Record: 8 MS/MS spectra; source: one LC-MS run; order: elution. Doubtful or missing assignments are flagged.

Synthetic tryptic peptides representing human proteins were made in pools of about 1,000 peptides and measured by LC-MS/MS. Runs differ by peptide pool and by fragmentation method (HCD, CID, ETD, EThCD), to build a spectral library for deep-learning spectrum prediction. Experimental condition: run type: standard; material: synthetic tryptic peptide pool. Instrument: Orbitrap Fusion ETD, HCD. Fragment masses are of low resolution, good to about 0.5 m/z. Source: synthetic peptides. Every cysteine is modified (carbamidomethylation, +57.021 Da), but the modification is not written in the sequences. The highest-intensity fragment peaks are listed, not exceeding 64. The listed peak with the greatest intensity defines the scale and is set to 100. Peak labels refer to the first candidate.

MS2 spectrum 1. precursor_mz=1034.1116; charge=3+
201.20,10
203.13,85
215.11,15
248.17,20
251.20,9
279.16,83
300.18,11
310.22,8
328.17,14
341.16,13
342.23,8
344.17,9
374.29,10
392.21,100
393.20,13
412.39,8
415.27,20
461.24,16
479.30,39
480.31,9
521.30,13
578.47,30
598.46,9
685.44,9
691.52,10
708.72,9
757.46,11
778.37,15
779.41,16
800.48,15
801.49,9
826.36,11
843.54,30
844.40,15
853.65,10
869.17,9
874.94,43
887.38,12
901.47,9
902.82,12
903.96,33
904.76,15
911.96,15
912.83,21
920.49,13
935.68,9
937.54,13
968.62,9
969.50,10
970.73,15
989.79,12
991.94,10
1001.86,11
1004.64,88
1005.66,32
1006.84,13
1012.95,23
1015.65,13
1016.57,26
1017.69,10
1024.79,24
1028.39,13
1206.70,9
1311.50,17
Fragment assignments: 248.17 [y2]; 251.20 [a2]; 279.16 [b2]; 374.29 [b3-H2O]; 392.21 [b3]; 393.20 [b3+i]; 461.24 [b4-H2O]; 479.30 [b4]; 480.31 [b4+i]; 521.30 [y5]; 578.47 [y6]; 691.52 [y7]; 778.37 [y8]; 800.48 [b15(2+)]; 843.54 [y17(2+)]; 874.94 [y26(3+)]; 903.96 [y27(3+)]; 911.96 [y18(2+)]; 969.50 [y19(2+)]; 1004.64 [y10]; 1005.66 [y10+i]; 1012.95 [y20(2+)]; 1028.39 [precursor-H2O(3+)]; 1206.70 [y12]; 1311.50 [y26(2+)]
First choice: M[Oxidation]MLSPDQAADSDHPSSAHSDPESLGGTDTK
Conf.: 60%
Could also be: MM[Oxidation]LSPDQAADSDHPSSAHSDPESLGGTDTK (confidence 40%)
Precursor neutral mass: 3099.313 Da

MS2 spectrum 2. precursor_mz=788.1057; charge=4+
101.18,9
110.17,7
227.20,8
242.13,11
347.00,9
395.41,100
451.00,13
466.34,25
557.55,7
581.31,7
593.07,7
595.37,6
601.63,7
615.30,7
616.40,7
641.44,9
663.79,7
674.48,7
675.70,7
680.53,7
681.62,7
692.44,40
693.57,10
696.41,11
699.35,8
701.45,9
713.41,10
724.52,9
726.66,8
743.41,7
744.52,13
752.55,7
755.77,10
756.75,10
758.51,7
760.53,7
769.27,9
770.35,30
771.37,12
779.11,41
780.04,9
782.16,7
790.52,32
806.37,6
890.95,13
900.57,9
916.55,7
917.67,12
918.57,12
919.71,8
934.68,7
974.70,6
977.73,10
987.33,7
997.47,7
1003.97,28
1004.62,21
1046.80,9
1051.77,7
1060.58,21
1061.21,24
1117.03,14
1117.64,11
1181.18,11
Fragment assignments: 110.17 [imm. H]; 242.13 [b3-H2O]; 347.00 [y6(2+) or b7(2+)]; 395.41 [y7(2+)]; 466.34 [y4]; 595.37 [y5]; 692.44 [y6 or b7]; 779.11 [b16(2+)]; 890.95 [b18(2+)]; 900.57 [y8-NH3]; 916.55 [b9]; 917.67 [y8]; 974.70 [y17(2+)]; 987.33 [b10]; 1003.97 [b20(2+)]; 1046.80 [y19(2+)]; 1051.77 [b21-H2O(2+)]; 1060.58 [b21(2+)]; 1117.03 [b22(2+)]; 1181.18 [b23(2+)]
First choice: GSDTDSEHSAAGSPPCHSPELLQPPEPGHR
Conf.: 90%
Error: +1.0 ppm
Explained intensity: 47%
Bond coverage: 12 of 29
Precursor neutral mass: 3148.394 Da

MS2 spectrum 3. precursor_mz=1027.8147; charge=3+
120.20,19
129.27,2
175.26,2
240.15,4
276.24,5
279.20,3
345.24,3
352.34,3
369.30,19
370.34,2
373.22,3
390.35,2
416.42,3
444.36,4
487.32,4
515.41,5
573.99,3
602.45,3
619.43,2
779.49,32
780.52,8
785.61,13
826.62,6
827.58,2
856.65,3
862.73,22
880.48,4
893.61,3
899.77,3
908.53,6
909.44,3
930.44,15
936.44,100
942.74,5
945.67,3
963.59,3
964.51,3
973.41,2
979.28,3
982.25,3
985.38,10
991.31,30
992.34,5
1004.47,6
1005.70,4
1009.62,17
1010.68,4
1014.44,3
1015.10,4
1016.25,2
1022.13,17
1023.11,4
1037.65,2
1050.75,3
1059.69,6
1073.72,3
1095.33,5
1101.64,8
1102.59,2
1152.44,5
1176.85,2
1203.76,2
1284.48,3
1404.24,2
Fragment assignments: 120.20 [imm. F]; 129.27 [b2]; 175.26 [y1]; 276.24 [b3]; 345.24 [a4]; 352.34 [y3-NH3]; 369.30 [y3]; 370.34 [y3+i]; 373.22 [b4]; 390.35 [y7(2+)]; 444.36 [b5]; 487.32 [a6]; 515.41 [b6]; 573.99 [y10(2+)]; 779.49 [y7]; 780.52 [y7+i]; 785.61 [y15(2+)]; 862.73 [y17(2+)]; 893.61 [b9]; 908.53 [y8]; 909.44 [y8+i]; 936.44 [y27(3+)]; 942.74 [y18(2+)]; 964.51 [b10]; 985.38 [y28(3+)]; 991.31 [y19(2+)]; 1009.62 [y9]; 1010.68 [y9+i]; 1022.13 [precursor-H2O(3+)]; 1059.69 [y20(2+)]; 1095.33 [y21(2+)]; 1101.64 [b11]; 1102.59 [b11+i]; 1176.85 [y22(2+)]; 1203.76 [y11]
First choice: AGFPAASQYAHPCPGPPTAGHTEPPSEPPR
Conf.: 99%
Error: +0.8 ppm
Explained intensity: 77%
Bond coverage: 19 of 29
Precursor neutral mass: 3080.422 Da

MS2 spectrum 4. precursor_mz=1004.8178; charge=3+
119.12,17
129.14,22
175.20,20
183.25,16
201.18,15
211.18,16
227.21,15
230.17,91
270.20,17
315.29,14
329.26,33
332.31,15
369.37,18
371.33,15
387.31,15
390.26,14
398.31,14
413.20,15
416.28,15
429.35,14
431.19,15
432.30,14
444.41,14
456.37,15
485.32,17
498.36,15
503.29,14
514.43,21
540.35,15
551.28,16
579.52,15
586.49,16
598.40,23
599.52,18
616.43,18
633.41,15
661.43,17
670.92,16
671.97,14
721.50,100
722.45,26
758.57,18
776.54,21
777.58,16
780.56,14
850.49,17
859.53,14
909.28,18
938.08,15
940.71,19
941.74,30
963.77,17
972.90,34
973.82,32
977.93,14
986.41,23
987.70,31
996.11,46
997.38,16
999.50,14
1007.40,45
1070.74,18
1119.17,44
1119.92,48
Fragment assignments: 175.20 [y1]; 230.17 [b2]; 329.26 [b3]; 398.31 [b4-H2O]; 413.20 [y3]; 416.28 [b4]; 485.32 [b5-H2O]; 503.29 [b5]; 598.40 [b6-H2O]; 616.43 [b6]; 721.50 [y6]; 722.45 [y6+i]; 780.56 [y13(2+)]; 850.49 [y7]; 909.28 [y16(2+)]; 1070.74 [y19(2+)]; 1119.17 [y20(2+)]
First choice: TQVSSLCPEPPEAGVSHLCLEPPNTHR
Conf.: 99%
Error: +2.9 ppm
Explained intensity: 35%
Bond coverage: 13 of 26
Precursor neutral mass: 3011.432 Da

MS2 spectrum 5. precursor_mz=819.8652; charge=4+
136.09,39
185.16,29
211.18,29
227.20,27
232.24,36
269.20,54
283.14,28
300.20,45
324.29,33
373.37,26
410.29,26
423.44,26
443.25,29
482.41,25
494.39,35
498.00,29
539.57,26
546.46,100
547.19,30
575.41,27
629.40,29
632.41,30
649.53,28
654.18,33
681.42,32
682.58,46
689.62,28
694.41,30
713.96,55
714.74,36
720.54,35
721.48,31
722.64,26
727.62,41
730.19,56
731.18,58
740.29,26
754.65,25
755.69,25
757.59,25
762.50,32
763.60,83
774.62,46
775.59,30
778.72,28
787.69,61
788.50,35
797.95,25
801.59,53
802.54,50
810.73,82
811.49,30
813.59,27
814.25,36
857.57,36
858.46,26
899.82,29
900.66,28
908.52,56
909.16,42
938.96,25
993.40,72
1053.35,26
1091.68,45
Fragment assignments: 136.09 [imm. Y]; 232.24 [y2]; 283.14 [b3-NH3]; 300.20 [b3]; 494.39 [y4]; 498.00 [y8(2+)]; 539.57 [b9(2+)]; 632.41 [y11(2+)]; 654.18 [b12(2+)]; 689.62 [b13(2+)]; 694.41 [y6]; 713.96 [y12(2+)]; 740.29 [b14(2+)]; 763.60 [y13(2+)]; 857.57 [y7]; 938.96 [y25(3+)]; 993.40 [y26(3+)]; 1091.68 [y9]
First choice: NGQYGCHPYAGTATCLVYGDPHYVTFDGR
Conf.: 99%
Error: +3.9 ppm
Explained intensity: 29%
Bond coverage: 15 of 28
Precursor neutral mass: 3275.432 Da

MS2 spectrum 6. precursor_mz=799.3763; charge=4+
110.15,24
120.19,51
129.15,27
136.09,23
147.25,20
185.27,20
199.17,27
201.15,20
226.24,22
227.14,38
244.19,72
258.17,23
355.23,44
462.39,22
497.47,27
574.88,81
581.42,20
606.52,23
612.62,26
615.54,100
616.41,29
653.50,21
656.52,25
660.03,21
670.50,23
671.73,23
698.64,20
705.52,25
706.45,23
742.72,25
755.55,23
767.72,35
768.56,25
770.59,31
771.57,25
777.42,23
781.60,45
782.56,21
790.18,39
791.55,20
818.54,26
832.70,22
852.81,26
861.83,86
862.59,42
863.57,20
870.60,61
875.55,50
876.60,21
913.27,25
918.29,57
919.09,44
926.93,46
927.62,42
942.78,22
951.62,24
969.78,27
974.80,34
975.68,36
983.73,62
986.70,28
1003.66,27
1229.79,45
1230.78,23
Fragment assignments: no assignments
First choice: no confident match
Precursor neutral mass: 3193.476 Da

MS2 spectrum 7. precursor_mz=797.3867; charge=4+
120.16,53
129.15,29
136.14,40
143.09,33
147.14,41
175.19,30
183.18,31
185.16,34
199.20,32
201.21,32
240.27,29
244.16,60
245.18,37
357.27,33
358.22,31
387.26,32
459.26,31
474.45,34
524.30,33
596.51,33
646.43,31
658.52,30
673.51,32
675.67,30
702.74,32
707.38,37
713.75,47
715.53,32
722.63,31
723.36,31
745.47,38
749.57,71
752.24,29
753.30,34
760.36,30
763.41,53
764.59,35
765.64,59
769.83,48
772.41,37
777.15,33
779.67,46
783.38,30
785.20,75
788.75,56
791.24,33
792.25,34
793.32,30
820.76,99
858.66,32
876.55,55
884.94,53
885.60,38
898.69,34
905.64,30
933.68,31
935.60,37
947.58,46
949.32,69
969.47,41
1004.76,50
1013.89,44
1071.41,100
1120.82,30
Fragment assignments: 129.15 [y1-H2O]; 147.14 [y1]; 175.19 [a2]; 646.43 [y5]; 763.41 [b7]; 783.38 [y6]; 785.20 [y14(2+)]; 820.76 [y15(2+)]; 876.55 [b8]; 884.94 [y16(2+)]; 947.58 [b9]; 949.32 [y17(2+)]; 1013.89 [y18(2+)]; 1071.41 [y19(2+)]; 1120.82 [y20(2+)]
First choice: MATDSWALAVDEQEAAAESLSNLHLKEEK
Conf.: 99%
Error: -0.3 ppm
Explained intensity: 30%
Bond coverage: 12 of 28
Precursor neutral mass: 3185.518 Da

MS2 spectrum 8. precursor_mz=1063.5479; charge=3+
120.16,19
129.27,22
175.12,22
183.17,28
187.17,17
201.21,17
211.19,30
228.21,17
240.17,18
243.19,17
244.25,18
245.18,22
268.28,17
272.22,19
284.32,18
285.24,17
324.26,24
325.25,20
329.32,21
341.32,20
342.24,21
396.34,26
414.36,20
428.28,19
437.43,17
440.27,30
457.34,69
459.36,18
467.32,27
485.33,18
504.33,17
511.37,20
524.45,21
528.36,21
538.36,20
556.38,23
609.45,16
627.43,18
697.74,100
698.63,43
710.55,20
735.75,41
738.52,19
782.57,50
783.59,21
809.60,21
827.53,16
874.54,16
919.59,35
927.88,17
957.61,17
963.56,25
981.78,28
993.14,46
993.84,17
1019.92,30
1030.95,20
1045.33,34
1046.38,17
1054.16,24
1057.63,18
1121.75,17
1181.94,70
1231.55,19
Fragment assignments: 175.12 [y1]; 187.17 [b2]; 268.28 [b3-H2O]; 272.22 [y2]; 329.32 [y3]; 396.34 [b4-H2O]; 414.36 [b4]; 440.27 [y4-NH3]; 457.34 [y4]; 467.32 [b5-H2O]; 485.33 [b5]; 528.36 [a6]; 538.36 [b6-H2O]; 556.38 [b6]; 627.43 [b7]; 782.57 [y7]; 783.59 [y7+i]; 809.60 [b9-H2O]; 827.53 [b9]; 919.59 [y8]; 963.56 [y17(2+)]; 1019.92 [y18(2+)]; 1057.63 [precursor-H2O(3+)]; 1121.75 [y10]; 1181.94 [y21(2+)]; 1231.55 [y22(2+)]
First choice: EGVQAAATVPILLYNLEDGLSDHPLDQGPR
Conf.: 99%
Error: +2.2 ppm
Explained intensity: 43%
Bond coverage: 16 of 29
Precursor neutral mass: 3187.622 Da